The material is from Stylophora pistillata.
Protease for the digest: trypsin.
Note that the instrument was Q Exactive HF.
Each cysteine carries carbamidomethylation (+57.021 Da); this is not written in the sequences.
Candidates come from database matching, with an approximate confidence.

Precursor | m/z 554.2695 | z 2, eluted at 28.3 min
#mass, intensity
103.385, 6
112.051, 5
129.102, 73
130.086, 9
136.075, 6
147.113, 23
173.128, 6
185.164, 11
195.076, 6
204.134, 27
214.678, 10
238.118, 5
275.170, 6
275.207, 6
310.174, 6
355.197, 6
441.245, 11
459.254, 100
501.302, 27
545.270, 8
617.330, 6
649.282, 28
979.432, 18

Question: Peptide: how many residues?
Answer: It has 10 residues.

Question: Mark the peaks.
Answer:
- y1-18, 129.10
- y1-17, 130.09
- y1, 147.11
- y2, 204.13
- y3, 275.17
- y5-18, 441.25
- y5, 459.25
- b5, 649.28
- y9, 979.43

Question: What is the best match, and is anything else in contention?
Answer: KFEEDPSAGK, secure

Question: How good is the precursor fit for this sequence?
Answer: Theoretical m/z 554.2695; mass error 0.0 ppm.